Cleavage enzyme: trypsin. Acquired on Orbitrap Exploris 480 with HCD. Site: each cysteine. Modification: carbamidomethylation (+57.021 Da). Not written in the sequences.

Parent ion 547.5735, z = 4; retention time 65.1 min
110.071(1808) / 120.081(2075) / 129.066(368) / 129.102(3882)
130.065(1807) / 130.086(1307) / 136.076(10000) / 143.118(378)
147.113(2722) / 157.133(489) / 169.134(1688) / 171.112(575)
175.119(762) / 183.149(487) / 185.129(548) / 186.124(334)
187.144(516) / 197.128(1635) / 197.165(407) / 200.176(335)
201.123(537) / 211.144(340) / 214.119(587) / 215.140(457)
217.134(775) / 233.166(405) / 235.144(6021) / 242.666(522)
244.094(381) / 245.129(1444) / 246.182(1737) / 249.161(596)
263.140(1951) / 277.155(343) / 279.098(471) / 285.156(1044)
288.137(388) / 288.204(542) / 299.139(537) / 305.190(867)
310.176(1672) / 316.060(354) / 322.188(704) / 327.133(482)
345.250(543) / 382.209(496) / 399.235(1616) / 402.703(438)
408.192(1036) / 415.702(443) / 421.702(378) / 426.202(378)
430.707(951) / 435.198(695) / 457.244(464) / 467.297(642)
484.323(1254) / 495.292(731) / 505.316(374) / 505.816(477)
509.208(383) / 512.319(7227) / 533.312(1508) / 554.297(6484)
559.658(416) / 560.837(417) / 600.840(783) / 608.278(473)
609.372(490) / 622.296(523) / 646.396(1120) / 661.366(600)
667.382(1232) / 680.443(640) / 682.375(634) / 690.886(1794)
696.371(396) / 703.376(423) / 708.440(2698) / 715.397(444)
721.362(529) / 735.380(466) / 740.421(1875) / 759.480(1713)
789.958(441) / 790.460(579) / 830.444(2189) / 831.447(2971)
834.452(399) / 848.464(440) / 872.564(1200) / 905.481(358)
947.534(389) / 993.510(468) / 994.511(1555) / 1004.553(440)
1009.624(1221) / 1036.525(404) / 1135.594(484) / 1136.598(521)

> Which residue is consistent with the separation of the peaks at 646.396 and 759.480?
The two peaks differ by 113.084; this matches leucine or isoleucine (L/I), residue mass 113.084.

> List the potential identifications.
KVNGLPVVNEQHLLIGMVVK [high]

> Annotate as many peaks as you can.
147.113: y1
246.182: y2
345.250: y3
533.312: y5
646.396: y6
759.480: y7
872.564: y8
1009.624: y9
505.316: y9^2
690.886: y12^2
740.421: y13^2
789.958: y14^2
399.235: b4
512.319: b5
609.372: b6
305.190: b6^2
708.440: b7
129.102: y1-H2O
130.086: y1-NH3
560.837: y10-NH3^2
682.375: y12-NH3^2
211.144: b2-NH3
382.209: b4-NH3
495.292: b5-NH3
200.176: a2
484.323: a5
680.443: a7
285.156: internal NGL
288.137: internal GMV
509.208: internal NEQH
110.071: immonium H
790.460: y14^2 M+1

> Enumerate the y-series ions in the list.
y1, y2, y3, y5, y6, y7, y8, y9, y12, y13 and y14.

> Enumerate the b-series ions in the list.
b4, b5, b6 and b7.